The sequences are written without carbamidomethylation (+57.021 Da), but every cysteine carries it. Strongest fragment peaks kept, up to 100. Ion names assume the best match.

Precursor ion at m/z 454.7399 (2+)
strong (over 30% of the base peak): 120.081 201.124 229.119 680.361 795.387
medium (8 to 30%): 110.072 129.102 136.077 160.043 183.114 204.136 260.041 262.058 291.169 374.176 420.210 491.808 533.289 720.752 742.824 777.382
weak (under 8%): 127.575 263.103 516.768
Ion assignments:
204.136  y(2) +GK
291.169  y(3) +S
420.210  y(4) +E
533.289  y(5) +L
680.361  y(6) +F
795.387  y(7) +D
229.119  b(2) +ID
129.102  y(1)-H2O
777.382  y(7)-H2O
201.124  a(2)
263.103  internal-DF
120.081  immonium F
Sequence: IDFLESGK (very high)
Theoretical neutral mass: 907.4651 Da; Precursor error: +0.2 ppm; Share of listed intensity explained: 76%; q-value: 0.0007; Measured neutral mass: 907.465 Da; Specificity: one end was not made by the enzyme; Order not shown by the fragments: G7-K8

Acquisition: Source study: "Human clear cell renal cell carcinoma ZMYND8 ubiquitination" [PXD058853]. Source organism: Homo sapiens. Conditions of this sample: strain: HEK293T; material: cell lysate immunoprecipitate; genotype: overexpression of tagged ZMYND8, ubiquitin and SPOP. Proteolysis: trypsin. These spectra were measured on LTQ Orbitrap Elite. Fragment peaks have been charge-reduced to 1+ wherever their charge could be determined.